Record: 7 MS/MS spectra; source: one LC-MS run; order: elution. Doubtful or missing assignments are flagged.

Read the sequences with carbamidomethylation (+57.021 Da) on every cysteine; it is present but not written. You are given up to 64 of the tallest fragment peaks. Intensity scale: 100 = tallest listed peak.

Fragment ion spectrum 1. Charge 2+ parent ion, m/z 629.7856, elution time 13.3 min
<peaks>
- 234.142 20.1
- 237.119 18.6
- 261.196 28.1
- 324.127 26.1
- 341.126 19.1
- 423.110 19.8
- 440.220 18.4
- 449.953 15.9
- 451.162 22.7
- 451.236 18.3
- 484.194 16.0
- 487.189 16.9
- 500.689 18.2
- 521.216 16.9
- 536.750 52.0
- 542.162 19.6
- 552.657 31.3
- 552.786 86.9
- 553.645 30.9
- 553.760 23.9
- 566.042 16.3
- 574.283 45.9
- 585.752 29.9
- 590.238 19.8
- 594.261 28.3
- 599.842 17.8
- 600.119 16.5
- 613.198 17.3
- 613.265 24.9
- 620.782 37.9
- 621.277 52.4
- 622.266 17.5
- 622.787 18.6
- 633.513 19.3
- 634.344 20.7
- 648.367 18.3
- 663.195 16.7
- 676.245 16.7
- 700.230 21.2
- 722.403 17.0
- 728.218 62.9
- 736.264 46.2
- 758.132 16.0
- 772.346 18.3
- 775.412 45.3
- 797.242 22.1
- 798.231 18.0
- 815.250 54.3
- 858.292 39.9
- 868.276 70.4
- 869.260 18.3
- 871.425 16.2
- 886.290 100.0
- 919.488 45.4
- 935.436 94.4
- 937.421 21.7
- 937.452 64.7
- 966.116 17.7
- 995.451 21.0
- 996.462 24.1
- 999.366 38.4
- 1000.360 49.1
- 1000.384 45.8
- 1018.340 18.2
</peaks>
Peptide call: ADHCEDSAILK [99%]
Theoretical neutral mass: 1257.5660 Da | Share of listed intensity explained: 41% | Backbone bonds with an ion: 9 of 10 | Peptide ends: one end was not made by the enzyme | Order taken from the database: L10-K11
Ion assignments: b3 = 324.127, y9++ = 536.750, internal-DHCE = 542.162, y10-NH3++ = 585.752, y10++ = 594.261, b5 = 613.198, prec-H2O++ = 620.782, prec-NH3++ = 621.277, a6 = 700.230, b6 = 728.218, y7 = 775.412, b7-H2O = 797.242, b7 = 815.250, a8 = 858.292, b8-H2O = 868.276, b8 = 886.290, y8 = 935.436, b9 = 999.366

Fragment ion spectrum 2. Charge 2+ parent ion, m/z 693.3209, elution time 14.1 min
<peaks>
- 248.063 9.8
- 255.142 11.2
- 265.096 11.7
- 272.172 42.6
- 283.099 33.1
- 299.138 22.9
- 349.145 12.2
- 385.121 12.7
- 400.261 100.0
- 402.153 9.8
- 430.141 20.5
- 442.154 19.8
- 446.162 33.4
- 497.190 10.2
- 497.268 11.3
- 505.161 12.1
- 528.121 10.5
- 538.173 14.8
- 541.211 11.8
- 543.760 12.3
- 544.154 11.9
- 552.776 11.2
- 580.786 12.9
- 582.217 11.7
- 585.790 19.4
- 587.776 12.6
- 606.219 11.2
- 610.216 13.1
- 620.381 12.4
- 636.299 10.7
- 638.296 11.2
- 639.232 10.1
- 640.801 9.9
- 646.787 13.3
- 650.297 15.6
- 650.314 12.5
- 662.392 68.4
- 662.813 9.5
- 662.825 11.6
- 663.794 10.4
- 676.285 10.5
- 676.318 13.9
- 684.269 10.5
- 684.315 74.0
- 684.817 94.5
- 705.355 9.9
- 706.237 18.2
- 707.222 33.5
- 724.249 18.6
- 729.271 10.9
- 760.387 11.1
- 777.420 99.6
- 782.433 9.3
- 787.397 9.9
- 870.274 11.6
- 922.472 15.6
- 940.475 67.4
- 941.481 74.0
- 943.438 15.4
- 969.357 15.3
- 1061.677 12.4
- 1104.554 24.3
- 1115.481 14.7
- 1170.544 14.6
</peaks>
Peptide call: NQ(-nh3)GYYDYVKPR [65%]; N(-nh3)QGYYDYVKPR [10%]; something else [25%]
Ion assignments, taking the likeliest candidate: y2-NH3 = 255.142, b3-H2O = 265.096, y2 = 272.172, b3 = 283.099, y3 = 400.261, internal-YYD = 442.154, b4 = 446.162, y8-NH3++ = 543.760, y9++ = 580.786, y10++ = 636.299, y5 = 662.392, prec-H2O++ = 684.315, prec-NH3++ = 684.817, b6-H2O = 706.237, b6-NH3 = 707.222, b6 = 724.249, y6-NH3 = 760.387, y6 = 777.420, b7-NH3 = 870.274, y7-H2O = 922.472, y7 = 940.475, y7 isotope = 941.481, b8-NH3 = 969.357

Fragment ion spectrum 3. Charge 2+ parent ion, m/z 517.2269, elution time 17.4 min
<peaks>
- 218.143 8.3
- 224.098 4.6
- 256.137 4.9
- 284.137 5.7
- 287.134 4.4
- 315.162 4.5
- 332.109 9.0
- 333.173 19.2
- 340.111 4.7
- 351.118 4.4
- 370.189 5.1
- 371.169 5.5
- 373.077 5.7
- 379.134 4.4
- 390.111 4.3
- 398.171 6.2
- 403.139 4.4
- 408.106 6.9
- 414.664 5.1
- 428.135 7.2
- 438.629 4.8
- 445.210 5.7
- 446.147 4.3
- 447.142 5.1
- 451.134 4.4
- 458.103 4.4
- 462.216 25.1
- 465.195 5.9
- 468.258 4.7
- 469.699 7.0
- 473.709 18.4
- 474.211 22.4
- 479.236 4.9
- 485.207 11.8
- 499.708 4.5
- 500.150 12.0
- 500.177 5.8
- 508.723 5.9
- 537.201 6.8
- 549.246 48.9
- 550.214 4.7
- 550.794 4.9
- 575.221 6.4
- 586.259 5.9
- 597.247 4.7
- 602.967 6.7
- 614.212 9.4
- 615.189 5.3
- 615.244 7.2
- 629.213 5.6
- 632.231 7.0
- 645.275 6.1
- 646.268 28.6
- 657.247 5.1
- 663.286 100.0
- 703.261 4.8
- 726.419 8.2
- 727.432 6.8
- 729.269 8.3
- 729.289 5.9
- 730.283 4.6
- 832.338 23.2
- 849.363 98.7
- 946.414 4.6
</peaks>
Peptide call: SPWNSEDAK [99%]
Theoretical neutral mass: 1032.4512 Da | Share of listed intensity explained: 60% | Backbone bonds with an ion: 6 of 8 | Peptide ends: one end was not made by the enzyme | Order taken from the database: D7-K9
Ion assignments: internal-PW = 284.137, y3-H2O = 315.162, y3 = 333.173, b3 = 371.169, internal-SEDA = 403.139, internal-NSED = 446.147, y4 = 462.216, y8-NH3++ = 465.195, y8++ = 473.709, b4 = 485.207, y5 = 549.246, y6-H2O = 645.275, y6-NH3 = 646.268, y6 = 663.286, internal-PWNSED = 729.269, y7-NH3 = 832.338, y7 = 849.363, y8 = 946.414

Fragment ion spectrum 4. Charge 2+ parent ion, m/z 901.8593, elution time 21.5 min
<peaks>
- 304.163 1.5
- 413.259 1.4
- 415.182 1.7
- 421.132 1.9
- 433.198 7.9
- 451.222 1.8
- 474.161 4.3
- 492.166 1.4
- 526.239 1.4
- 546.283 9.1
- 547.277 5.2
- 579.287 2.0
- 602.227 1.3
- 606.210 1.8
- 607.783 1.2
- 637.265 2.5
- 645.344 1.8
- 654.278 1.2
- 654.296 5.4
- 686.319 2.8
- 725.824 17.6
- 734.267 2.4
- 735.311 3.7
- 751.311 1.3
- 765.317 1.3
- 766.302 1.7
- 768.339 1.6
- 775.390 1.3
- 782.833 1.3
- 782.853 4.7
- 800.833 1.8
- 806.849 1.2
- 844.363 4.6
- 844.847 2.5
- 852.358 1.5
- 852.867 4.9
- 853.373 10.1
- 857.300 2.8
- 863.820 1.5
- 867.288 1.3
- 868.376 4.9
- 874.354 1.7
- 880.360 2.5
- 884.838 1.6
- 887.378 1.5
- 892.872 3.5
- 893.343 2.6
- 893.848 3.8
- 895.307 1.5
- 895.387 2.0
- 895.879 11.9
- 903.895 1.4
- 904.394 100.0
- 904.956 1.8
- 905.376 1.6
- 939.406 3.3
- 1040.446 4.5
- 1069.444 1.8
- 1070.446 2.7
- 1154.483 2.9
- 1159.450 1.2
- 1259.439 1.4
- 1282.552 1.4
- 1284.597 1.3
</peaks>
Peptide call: SDMSANQS(ph)QEVLEER [95%]
Theoretical neutral mass: 1801.7190 Da | Share of listed intensity explained: 20% | Backbone bonds with an ion: 10 of 14 | Order taken from the database: S1-D2, S8-E10, E14-R15
Ion assignments: y2 = 304.163, y3-H2O = 415.182, b4 = 421.132, y3 = 433.198, b5-H2O = 474.161, b5 = 492.166, y4 = 546.283, b6 = 606.210, y5 = 645.344, y12-H3PO4++ = 686.319, b7 = 734.267, y12++ = 735.311, y13++ = 800.833, prec-H3PO4++ = 852.867, prec-NH3++ = 893.343, prec-NH3++ isotope = 893.848, y8 = 1069.444, b11-H3PO4 = 1159.450, y11-H3PO4 = 1284.597

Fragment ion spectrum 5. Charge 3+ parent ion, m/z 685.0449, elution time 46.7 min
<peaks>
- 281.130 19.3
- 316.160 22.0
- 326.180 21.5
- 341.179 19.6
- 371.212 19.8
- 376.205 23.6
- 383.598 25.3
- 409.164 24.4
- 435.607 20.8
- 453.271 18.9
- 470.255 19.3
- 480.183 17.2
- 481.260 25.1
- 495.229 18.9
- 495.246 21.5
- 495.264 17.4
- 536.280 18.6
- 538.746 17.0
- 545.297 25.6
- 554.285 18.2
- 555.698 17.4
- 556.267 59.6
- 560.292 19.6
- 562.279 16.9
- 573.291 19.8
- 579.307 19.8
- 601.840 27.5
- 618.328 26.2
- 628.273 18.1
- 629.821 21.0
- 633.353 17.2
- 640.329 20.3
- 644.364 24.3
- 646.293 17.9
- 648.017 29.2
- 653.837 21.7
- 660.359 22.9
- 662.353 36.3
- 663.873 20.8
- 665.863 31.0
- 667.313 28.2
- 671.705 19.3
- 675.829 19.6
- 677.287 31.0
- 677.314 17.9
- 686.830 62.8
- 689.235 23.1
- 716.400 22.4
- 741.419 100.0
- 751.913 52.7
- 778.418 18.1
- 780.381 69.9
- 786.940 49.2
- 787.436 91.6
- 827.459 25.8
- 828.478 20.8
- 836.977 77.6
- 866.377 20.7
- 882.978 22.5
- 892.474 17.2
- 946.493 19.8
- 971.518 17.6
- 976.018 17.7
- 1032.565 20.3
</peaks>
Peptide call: IASQVAALD(-h2o)LGYKPGVEAIR [15%]; IAS(-h2o)QVAALDLGYKPGVEAIR [15%]; something else [70%]
Ion assignments, taking the likeliest candidate: y7++ = 371.212, y10++ = 545.297, y11++ = 601.840, y6 = 644.364, y7 = 741.419, y16++ = 827.459, y17-NH3++ = 882.978, y9 = 1032.565

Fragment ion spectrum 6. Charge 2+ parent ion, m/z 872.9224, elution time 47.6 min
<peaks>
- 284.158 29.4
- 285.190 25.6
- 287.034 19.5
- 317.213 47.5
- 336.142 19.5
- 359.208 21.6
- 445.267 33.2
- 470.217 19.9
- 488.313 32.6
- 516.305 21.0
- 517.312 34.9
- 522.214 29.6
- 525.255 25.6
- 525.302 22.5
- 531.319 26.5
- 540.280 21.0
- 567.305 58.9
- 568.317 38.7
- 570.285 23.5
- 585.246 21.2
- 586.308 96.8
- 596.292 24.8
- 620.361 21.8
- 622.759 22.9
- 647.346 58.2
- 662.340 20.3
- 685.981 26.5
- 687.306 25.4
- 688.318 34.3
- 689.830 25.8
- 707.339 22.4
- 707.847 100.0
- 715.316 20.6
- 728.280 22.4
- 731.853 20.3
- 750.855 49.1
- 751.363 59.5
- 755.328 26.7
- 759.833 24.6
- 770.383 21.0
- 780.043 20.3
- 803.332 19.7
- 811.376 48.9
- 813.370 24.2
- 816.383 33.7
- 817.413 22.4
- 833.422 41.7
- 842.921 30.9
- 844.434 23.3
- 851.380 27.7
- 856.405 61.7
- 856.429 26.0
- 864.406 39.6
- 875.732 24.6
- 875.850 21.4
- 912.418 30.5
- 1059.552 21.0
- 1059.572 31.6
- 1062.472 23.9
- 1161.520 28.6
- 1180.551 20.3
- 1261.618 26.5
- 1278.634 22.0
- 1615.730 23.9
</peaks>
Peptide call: MLSHDNITWMAGAVAK [90%]
Theoretical neutral mass: 1743.8436 Da | Share of listed intensity explained: 20% | Backbone bonds with an ion: 7 of 15 | Peptide ends: one end was not made by the enzyme | Order taken from the database: M1-L2, H4-T8, G12-A13, V14-K16
Ion assignments: y3 = 317.213, y5 = 445.267, y6 = 516.305, y7 = 647.346, y13++ = 707.339, y14++ = 750.855, y14++ isotope = 751.363, y8 = 833.422, prec-NH3++ = 864.406, b8 = 912.418

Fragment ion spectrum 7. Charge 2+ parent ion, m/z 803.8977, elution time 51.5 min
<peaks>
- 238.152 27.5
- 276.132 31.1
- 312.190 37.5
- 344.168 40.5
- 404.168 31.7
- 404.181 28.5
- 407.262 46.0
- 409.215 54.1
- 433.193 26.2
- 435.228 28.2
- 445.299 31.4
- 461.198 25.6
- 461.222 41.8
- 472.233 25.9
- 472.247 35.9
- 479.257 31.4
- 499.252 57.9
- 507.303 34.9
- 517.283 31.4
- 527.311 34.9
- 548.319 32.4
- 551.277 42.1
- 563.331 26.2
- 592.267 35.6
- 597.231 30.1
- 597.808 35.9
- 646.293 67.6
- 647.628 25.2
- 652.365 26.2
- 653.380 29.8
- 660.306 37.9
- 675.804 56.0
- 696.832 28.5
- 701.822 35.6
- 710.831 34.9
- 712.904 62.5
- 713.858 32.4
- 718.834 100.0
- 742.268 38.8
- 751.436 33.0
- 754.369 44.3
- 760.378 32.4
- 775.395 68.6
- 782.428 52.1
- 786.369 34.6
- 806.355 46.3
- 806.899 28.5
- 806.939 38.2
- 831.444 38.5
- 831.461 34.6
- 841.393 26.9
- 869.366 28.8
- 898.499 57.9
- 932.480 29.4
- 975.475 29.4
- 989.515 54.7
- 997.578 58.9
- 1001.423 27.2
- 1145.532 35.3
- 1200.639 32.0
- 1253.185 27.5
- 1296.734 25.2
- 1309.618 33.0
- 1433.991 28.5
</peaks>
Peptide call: GIQN(deam)GFGTHTWFLK [30%]; GLQN(deam)GFGTHTWFLK [30%]; something else [40%]
Ion assignments, taking the likeliest candidate: y3 = 407.262, y13++ = 775.395, y6 = 831.444, y7 = 932.480, y8 = 989.515

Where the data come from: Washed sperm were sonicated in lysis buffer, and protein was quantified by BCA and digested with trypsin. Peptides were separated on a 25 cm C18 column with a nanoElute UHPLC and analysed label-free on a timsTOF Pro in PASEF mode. The sample: organism: Macaca fascicularis; material: sperm. Peptides were produced with trypsin as the protease. Tandem mass spectra were obtained on timsTOF Pro.